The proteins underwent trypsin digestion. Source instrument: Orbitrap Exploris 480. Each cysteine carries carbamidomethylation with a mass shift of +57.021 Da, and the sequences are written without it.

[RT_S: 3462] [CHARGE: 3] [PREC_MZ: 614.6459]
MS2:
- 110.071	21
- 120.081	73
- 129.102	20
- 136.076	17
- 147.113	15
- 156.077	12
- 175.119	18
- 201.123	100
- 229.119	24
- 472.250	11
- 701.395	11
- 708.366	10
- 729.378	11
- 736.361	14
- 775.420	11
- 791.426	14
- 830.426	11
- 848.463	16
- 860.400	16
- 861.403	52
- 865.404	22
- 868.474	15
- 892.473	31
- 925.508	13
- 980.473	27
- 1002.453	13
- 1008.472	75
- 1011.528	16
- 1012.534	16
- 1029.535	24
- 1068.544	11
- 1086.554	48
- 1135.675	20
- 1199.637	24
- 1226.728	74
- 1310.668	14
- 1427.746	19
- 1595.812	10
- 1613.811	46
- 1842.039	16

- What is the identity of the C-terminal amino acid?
  Arginine, written R.

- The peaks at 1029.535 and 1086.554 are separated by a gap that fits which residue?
  The match is glycine (G): gap 57.019, residue mass 57.021.

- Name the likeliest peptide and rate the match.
    DIADVELGHTDVTTISR | 0.99

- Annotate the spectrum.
  110.071 → imm H
175.119 → y1
201.123 → a2
229.119 → b2
791.426 → y7
892.473 → y8
1011.528 → y9-18
1012.534 → y9-18 13C
1029.535 → y9
1068.544 → y10-18
1086.554 → y10
1199.637 → y11
1310.668 → y12-18
1427.746 → y13
1595.812 → y15-18
1613.811 → y15
Probable co-eluting peptide: AEHVEGLEFTDPVEAAK/3 at m/z 614.64, with y1 147.113, y7 729.378, b7 736.361, y8 830.426, b8 865.404